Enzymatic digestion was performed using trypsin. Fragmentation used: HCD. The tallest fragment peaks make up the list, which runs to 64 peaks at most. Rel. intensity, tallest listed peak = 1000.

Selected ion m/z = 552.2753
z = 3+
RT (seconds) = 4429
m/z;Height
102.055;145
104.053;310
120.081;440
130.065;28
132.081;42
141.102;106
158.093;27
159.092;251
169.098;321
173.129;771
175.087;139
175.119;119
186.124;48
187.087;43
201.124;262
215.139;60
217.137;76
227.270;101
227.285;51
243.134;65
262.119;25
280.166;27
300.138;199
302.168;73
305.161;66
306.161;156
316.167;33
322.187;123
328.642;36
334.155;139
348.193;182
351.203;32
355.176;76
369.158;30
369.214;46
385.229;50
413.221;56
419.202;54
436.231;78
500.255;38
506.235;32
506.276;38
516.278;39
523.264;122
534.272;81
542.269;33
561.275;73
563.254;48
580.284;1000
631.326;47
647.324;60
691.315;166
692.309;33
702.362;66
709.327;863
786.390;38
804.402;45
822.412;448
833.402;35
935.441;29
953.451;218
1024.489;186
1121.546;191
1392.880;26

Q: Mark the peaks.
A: [(102.06, "Imm-E"), (104.05, "Imm-M"), (120.08, "Imm-F"), (141.10, "internal-PA-CO"), (158.09, "y1-NH3"), (159.09, "Imm-W"), (169.10, "internal-PA"), (173.13, "a2"), (175.12, "y1"), (201.12, "b2"), (215.14, "internal-LE-CO"), (243.13, "internal-LE"), (262.12, "internal-NF"), (300.14, "internal-PAM"), (305.16, "y2-NH3"), (306.16, "internal-FW-CO"), (316.17, "internal-AML"), (322.19, "y2"), (334.16, "internal-FW"), (348.19, "b3"), (355.18, "internal-WPA"), (413.22, "internal-PAML"), (419.20, "y3-NH3"), (436.23, "y3"), (506.24, "y4-NH3"), (506.28, "a4"), (523.26, "y4"), (534.27, "b4"), (542.27, "internal-PAMLE"), (561.28, "y10^2"), (563.25, "y5-NH3"), (580.28, "y5"), (631.33, "b5"), (691.32, "y6-H2O"), (702.36, "b6"), (709.33, "y6"), (804.40, "y7-H2O"), (822.41, "y7"), (833.40, "b7"), (935.44, "y8-H2O"), (953.45, "y8"), (1024.49, "y9"), (1121.55, "y10")]

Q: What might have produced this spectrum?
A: SLFWPAMLEGSNFR - 99%

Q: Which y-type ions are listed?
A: y1, y2, y3, y4, y5, y6, y7, y8, y9 and y10.

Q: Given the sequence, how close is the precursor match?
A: By calculation the m/z is 552.2731, which means an error of +4.1 ppm.

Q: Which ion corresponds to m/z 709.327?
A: That's y6 at m/z 709.327, in other words the last 6 residues (EGSNFR), charge 1+.